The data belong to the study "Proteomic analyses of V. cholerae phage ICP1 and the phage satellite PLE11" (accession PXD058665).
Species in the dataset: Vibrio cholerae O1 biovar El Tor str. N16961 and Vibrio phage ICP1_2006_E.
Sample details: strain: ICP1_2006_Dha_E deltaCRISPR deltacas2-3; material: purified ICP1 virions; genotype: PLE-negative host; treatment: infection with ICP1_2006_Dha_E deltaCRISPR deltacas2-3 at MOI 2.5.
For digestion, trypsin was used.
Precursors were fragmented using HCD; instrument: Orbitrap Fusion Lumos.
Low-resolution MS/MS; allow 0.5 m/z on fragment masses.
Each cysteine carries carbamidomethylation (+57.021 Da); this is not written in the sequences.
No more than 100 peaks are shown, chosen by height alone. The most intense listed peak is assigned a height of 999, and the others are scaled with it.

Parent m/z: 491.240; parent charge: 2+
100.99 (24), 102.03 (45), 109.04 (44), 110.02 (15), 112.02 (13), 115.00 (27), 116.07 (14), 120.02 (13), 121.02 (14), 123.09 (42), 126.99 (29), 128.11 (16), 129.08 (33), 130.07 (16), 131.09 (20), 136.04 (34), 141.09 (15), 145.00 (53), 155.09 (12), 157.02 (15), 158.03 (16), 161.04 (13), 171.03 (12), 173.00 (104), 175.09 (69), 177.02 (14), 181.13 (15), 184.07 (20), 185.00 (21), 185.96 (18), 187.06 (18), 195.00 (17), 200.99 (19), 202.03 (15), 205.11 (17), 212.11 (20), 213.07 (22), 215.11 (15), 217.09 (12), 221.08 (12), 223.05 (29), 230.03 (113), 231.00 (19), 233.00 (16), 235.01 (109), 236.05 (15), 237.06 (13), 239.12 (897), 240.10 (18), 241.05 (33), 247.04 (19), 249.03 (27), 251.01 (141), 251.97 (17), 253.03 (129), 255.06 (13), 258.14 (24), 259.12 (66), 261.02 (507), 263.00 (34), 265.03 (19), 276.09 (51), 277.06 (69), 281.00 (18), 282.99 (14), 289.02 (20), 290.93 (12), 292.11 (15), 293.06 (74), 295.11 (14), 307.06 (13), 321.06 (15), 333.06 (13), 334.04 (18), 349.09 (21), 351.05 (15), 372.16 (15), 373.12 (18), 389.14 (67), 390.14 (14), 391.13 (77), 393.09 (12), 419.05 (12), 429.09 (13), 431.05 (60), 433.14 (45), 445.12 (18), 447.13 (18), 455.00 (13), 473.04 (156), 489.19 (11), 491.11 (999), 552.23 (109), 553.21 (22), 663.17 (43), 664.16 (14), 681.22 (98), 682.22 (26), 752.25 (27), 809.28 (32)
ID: DGGAEYLTR - almost certain, 99%
Molecular formula: C41H64N12O16
Bond coverage: 7 of 8
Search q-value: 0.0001
From protein: Putative major head protein (ORF122, F1D1E5)
Residues: 230-238
Ion assignments: 230.03 -> b(3); 552.23 -> y(4); 173.00 -> b(2); 681.22 -> y(5); 175.09 -> y(1); 389.14 -> y(3); 259.12 -> y(2)-NH3; 145.00 -> a(2); 276.09 -> y(2); 136.04 -> imm Y; 809.28 -> y(7); 752.25 -> y(6); 682.22 -> y(5) M+1; 258.14 -> y(2)-H2O; 553.21 -> y(4) M+1; 390.14 -> y(3) M+1